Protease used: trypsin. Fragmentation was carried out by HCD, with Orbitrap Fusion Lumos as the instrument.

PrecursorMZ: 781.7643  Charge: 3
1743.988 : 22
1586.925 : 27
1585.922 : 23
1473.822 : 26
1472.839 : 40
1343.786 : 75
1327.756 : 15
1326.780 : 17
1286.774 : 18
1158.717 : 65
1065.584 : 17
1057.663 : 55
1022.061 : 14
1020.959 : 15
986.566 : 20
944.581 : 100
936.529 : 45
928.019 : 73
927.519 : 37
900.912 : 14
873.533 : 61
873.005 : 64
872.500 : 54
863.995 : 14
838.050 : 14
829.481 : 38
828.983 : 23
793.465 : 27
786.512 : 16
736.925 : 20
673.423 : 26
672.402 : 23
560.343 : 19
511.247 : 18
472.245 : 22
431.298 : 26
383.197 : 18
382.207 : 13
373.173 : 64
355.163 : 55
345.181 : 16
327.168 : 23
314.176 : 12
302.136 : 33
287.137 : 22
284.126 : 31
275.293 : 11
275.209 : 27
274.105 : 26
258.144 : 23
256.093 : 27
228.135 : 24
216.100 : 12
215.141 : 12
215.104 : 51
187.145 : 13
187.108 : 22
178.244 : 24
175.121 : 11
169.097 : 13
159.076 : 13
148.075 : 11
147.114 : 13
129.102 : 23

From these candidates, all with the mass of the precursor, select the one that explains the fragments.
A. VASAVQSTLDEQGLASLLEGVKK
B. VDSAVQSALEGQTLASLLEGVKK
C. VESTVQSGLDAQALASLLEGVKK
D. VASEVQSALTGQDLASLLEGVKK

Best fit: B

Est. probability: 99%
Labelled peaks:
129.102 → y1-H2O
147.114 → y1
159.076 → SA internal
187.108 → a2
187.145 → TL-CO internal
215.104 → b2
215.141 → TL internal
216.100 → QS internal
228.135 → VQ internal
256.093 → DSA-H2O internal
258.144 → SAV internal
274.105 → DSA internal
275.209 → y2
284.126 → b3-H2O
287.137 → QSA internal
302.136 → b3
345.181 → a4
355.163 → b4-H2O
373.173 → b4
431.298 → y4
472.245 → b5
560.343 → y5
672.402 → y13^2
673.423 → y6
736.925 → y14^2
786.512 → y7
793.465 → y15^2
828.983 → y16^2
829.481 → y16^2+i
863.995 → y17-NH3^2
872.500 → y17^2
873.005 → y17^2+i
927.519 → y18-H2O^2
928.019 → y18-NH3^2
936.529 → y18^2
944.581 → y9
1057.663 → y10
1158.717 → y11
1286.774 → y12
1326.780 → y13-NH3
1343.786 → y13
1472.839 → y14
1585.922 → y15
1586.925 → y15+i
1743.988 → y17